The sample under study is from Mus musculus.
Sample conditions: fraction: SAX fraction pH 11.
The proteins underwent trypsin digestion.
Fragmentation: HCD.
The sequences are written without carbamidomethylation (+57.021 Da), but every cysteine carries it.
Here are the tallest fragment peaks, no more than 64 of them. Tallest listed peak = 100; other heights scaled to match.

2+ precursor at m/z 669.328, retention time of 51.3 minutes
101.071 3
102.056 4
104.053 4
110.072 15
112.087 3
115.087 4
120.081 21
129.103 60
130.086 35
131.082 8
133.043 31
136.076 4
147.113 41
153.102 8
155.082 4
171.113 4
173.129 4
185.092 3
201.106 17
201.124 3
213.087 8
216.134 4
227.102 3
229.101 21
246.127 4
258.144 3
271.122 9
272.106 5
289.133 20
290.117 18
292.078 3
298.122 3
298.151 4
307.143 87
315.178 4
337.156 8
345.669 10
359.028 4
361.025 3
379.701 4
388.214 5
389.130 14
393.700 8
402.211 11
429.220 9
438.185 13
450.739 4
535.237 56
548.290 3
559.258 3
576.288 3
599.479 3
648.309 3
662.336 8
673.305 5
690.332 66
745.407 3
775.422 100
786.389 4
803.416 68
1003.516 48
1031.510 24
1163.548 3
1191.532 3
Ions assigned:
104.053,imm M
112.087,imm R-NH3
120.081,imm F
129.103,y1-H2O+
130.086,y1-NH3+
131.082,a2+
133.043,imm C(cam)
147.113,y1+
201.106,PM-CO internal
229.101,PM internal
289.133,y2-H2O+
290.117,y2-NH3+
292.078,MC internal
298.151,b3-NH3+
307.143,y2+
315.178,b3+
337.156,b6-NH3++
345.669,b6++
389.130,PMC internal
393.700,b7-NH3++
402.211,b7++
429.220,b4+
438.185,y3+
450.739,b8++
535.237,y4+
548.290,a5+
559.258,b5-NH3+
576.288,b5+
662.336,a6+
673.305,b6-NH3+
690.332,b6+
775.422,a7+
786.389,b7-NH3+
803.416,b7+
1003.516,a9+
1031.510,b9+
1163.548,a10+
1191.532,b10+
Top hit: SARNFNLPMCK, almost certain
Cleavages seen: 8 of 10
Species: Mus musculus
Precursor neutral mass: 1336.641 Da